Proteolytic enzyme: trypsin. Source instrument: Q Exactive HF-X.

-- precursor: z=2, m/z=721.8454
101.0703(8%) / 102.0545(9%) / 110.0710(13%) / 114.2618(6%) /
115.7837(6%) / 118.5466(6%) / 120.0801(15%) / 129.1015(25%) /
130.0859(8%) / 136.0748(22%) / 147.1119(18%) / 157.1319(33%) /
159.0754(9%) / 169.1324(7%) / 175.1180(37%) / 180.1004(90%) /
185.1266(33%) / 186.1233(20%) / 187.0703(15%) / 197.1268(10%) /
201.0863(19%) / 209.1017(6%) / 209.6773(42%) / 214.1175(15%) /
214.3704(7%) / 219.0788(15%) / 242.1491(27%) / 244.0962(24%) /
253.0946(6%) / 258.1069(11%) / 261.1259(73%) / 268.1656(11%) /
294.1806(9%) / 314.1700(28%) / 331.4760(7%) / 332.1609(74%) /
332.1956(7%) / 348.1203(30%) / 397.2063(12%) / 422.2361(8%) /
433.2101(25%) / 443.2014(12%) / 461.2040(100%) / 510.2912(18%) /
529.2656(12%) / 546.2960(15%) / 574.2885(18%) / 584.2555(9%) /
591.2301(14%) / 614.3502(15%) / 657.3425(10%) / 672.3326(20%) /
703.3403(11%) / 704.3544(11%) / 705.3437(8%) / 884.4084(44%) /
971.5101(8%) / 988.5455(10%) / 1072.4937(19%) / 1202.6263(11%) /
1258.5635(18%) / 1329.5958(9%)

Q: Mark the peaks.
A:
147.1119: y1 +K
294.1806: y2 +F
422.2361: y3 +Q
672.3326: y5 +SY
884.4084: y7 +PD
1072.4937: y9 +ST
1258.5635: y11 +GE
1329.5958: y12 +A
185.1266: b2 +IA
242.1491: b3 +G
129.1015: y1-H2O
130.0859: y1-NH3
157.1319: a2
258.1069: int(AGE)
101.0703: imm. Q
102.0545: imm. E
120.0801: imm. F
136.0748: imm. Y

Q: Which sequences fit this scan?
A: IAGESTPDSYQFK (confidence 0.99)

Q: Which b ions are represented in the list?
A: b2 and b3.

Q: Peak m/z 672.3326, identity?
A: The peak at m/z 672.3326 is assigned to y5, which represents the last 5 residues (SYQFK), charge 1+.